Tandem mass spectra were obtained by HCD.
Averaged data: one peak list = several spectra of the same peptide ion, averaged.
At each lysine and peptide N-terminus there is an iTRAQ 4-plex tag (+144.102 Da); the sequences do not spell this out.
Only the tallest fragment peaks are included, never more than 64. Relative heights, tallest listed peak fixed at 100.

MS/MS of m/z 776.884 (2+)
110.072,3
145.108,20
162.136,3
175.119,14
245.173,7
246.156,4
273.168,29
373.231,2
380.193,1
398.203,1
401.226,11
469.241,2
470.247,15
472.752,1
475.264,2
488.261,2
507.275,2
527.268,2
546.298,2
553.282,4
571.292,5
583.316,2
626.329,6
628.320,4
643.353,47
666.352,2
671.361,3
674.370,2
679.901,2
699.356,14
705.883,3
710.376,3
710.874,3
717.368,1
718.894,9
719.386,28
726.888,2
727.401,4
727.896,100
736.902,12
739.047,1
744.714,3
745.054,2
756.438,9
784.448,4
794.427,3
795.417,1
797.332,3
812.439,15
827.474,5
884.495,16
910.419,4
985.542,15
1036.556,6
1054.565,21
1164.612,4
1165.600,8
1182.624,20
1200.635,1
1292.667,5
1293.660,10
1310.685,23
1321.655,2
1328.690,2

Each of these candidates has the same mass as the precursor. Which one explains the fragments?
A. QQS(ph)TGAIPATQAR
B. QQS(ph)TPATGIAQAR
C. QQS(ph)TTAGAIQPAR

Candidate A, QQS(ph)TGAIPATQAR.

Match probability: 0.90
Runners-up: QQST(ph)GAIPATQAR (confidence 0.05)
Matched peaks (first sequence):
727.896 → precursor-H3PO4 2+
643.353 → y6
273.168 → b1
1054.565 → y11-H3PO4
145.108 → tag ion
1182.624 → y12-H3PO4
884.495 → y9
812.439 → b7-H3PO4
470.247 → b3-H3PO4
985.542 → y10
175.119 → y1
699.356 → b6-H3PO4
401.226 → b2
756.438 → y7
245.173 → a1
626.329 → y6-NH3
571.292 → b4-H3PO4
827.474 → y8
910.419 → b7
628.320 → b5-H3PO4
246.156 → y2
797.332 → b6
475.264 → y4
469.241 → internal PATQA
546.298 → y5
373.231 → a2
398.203 → internal PATQ